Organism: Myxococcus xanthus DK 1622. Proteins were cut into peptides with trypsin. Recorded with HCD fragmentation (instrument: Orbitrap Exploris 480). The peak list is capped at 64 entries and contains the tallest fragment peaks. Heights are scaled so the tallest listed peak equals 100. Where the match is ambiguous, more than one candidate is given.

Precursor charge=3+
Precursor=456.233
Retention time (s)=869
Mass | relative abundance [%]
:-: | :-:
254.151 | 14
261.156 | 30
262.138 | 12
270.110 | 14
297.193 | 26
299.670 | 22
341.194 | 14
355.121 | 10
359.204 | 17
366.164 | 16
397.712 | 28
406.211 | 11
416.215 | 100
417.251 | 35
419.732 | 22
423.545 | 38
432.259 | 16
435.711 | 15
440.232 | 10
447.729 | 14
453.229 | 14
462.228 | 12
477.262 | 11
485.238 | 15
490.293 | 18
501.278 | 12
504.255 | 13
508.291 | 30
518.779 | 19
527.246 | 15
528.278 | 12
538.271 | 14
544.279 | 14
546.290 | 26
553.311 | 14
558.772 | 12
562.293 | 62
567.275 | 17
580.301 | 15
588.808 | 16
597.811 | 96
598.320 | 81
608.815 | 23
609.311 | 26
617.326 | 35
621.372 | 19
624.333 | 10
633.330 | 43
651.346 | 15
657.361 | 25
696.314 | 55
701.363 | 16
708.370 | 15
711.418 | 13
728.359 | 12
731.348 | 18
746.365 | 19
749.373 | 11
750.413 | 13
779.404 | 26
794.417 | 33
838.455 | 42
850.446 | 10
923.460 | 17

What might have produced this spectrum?
TAASLEHLQPGDK [90%]

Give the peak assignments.
262.138  y2
270.110  int PGD
397.712  y7++
416.215  y4
453.229  y8-H2O++
518.779  y9++
527.246  y5-NH3
544.279  y5
562.293  y10++
588.808  y11-H2O++
597.811  y11++
633.330  y12++
657.361  y6
794.417  y7
923.460  y8

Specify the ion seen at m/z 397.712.
The peak at m/z 397.712 is y7++: the last 7 residues (HLQPGDK), charge 2+.

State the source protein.
Heat shock protein 70 family protein (MXAN_5323, Q1D1K0), residues 779 to 791.